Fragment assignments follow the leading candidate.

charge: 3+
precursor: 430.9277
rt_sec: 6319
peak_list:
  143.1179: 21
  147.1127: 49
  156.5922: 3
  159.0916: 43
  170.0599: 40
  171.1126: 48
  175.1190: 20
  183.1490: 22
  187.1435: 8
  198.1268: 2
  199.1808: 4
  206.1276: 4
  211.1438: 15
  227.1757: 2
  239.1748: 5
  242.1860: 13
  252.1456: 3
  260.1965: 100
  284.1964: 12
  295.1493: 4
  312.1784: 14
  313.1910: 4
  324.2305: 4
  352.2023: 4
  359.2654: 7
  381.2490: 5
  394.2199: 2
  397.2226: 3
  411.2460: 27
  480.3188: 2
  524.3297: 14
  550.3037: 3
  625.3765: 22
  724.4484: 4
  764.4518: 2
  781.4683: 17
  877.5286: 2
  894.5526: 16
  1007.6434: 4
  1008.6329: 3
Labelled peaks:
175.1190 y1+ +R
312.1784 y2+ +H
156.5922 y2++
411.2460 y3+ +V
206.1276 y3++
524.3297 y4+ +I
625.3765 y5+ +T
313.1910 y5++
724.4484 y6+ +V
781.4683 y7+ +G
894.5526 y8+ +L
1007.6434 y9+ +L
397.2226 b3+ +WPL
295.1493 y2-NH3+
394.2199 y3-NH3+
764.4518 y7-NH3+
877.5286 y8-NH3+
284.1964 internal LLG
324.2305 internal PLL
381.2490 internal PLLG
480.3188 internal PLLGV
159.0916 imm W
ID: WPLLGVTIVHR
Probability: 99%
Modifications: none
Error: +0.3 ppm
Bonds covered: 9 of 10
Observed mass: 1289.761 Da

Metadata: Species of origin: Cupriavidus metallidurans CH34. The sample: medium: Tris-buffered mineral salt medium with sodium gluconate. Cleavage enzyme: trypsin. Fragmentation was carried out by HCD, with Orbitrap Exploris 480 as the instrument.